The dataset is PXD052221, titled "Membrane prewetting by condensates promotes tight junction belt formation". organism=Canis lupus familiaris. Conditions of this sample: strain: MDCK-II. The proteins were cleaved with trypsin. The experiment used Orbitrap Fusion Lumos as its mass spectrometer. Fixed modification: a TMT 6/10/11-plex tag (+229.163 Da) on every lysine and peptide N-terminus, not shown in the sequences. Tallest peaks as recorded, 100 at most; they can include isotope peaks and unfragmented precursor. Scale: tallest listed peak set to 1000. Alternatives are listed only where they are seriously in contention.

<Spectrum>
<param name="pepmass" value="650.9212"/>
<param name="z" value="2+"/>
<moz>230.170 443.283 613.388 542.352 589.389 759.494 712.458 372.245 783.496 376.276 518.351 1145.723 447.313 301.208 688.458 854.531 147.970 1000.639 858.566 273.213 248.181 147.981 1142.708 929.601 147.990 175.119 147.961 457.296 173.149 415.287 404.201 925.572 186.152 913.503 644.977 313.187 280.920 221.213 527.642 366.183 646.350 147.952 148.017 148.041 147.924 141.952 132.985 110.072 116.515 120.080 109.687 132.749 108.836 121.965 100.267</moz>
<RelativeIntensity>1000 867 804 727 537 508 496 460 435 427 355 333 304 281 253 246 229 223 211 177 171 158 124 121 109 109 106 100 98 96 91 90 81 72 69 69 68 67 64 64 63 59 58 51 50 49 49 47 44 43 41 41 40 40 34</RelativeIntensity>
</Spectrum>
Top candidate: AAAVAVAAAK (prob. 0.99)
Mods: only the fixed ones
Theoretical neutral mass: 1299.8280 Da
Error: -0.1 ppm
Bonds covered: 9 of 9
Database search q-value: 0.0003
Protein: Protein FAM110B (FAM110B, A0A8C0NMR6)
Precursor neutral mass: 1299.828 Da
Order not fixed by the main ion series: none
Fragment assignments:
* 230.17 = intact tag
* 443.28 = b3
* 613.39 = b5
* 542.35 = b4
* 589.39 = y4
* 759.49 = y6
* 712.46 = b6
* 372.25 = b2
* 783.50 = b7
* 376.28 = y1
* 518.35 = y3
* 447.31 = y2
* 301.21 = b1
* 688.46 = y5
* 854.53 = b8
* 1000.64 = y9
* 858.57 = y7
* 273.21 = a1
* 929.60 = y8
* 415.29 = a3
* 925.57 = b9
* 313.19 = internal AAVA